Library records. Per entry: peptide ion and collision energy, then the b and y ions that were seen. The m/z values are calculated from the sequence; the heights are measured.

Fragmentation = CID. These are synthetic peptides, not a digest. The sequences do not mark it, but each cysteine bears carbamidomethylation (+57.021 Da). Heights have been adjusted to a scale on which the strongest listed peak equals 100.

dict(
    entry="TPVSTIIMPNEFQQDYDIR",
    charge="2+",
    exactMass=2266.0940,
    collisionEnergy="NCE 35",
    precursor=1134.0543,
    mz_values=[385.2082, 403.2299, 566.2933, 599.3399, 681.3203, 712.4240, 809.3788, 843.4645, 937.4374, 985.4698, 1083.5304, 1084.5059, 1183.6028, 1213.5483, 1327.5913, 1330.6711, 1424.6440, 1458.7297, 1555.6846, 1668.7687, 1701.8153, 1781.8527, 1864.8785, 1882.9004, 1969.9324, 1979.9055],
    intensity_values=[2, 1, 2, 6, 3, 16, 3, 15, 4, 2, 1, 6, 2, 2, 2, 2, 100, 2, 48, 29, 2, 3, 2, 2, 2, 3],
    ann=["b(4)", "y(3)", "y(4)", "b(6)", "y(5)", "b(7)", "y(6)", "b(8)", "y(7)", "y(16)(2+)", "y(18)(2+)", "y(8)", "b(11)", "y(9)", "y(10)", "b(12)", "y(11)", "b(13)", "y(12)", "y(13)", "b(15)", "y(14)", "b(16)", "y(15)", "y(16)", "b(17)"]
)

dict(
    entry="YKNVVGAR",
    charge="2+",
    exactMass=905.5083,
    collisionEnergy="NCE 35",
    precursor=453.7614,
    mz_values=[175.1190, 292.1656, 303.1775, 372.2298, 402.2459, 406.2085, 501.3144, 505.2769, 604.3453, 615.3573, 732.4039],
    intensity_values=[4, 27, 12, 15, 29, 7, 18, 7, 6, 100, 1],
    ann=["y(1)", "b(2)", "y(3)", "y(7)(2+)", "y(4)", "b(3)", "y(5)", "b(4)", "b(5)", "y(6)", "b(7)"]
)

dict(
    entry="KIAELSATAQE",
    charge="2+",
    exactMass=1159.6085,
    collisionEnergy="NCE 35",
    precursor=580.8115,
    mz_values=[242.1863, 276.1190, 278.1787, 313.2234, 321.6947, 347.1561, 357.2133, 407.7371, 442.2660, 443.2556, 448.2038, 507.2849, 519.2409, 555.3501, 606.2729, 642.3821, 713.4192, 719.3570, 814.4669, 848.3996, 885.5040, 919.4367, 1013.5626, 1032.5208],
    intensity_values=[7, 24, 2, 11, 2, 16, 2, 4, 36, 19, 35, 89, 31, 100, 53, 37, 52, 31, 55, 13, 74, 7, 72, 1],
    ann=["b(2)", "y(2)", "b(5)(2+)", "b(3)", "b(6)(2+)", "y(3)", "b(7)(2+)", "b(8)(2+)", "b(4)", "b(9)(2+)", "y(4)", "b(10)(2+)", "y(5)", "b(5)", "y(6)", "b(6)", "b(7)", "y(7)", "b(8)", "y(8)", "b(9)", "y(9)", "b(10)", "y(10)"]
)

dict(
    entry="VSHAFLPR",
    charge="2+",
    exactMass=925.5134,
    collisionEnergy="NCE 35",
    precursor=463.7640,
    mz_values=[272.1717, 324.1666, 370.7137, 385.2558, 395.2037, 414.2298, 532.3242, 542.2722, 603.3613, 655.3562, 740.4202],
    intensity_values=[6, 12, 100, 7, 12, 26, 30, 4, 31, 5, 4],
    ann=["y(2)", "b(3)", "y(6)(2+)", "y(3)", "b(4)", "y(7)(2+)", "y(4)", "b(5)", "y(5)", "b(6)", "y(6)"]
)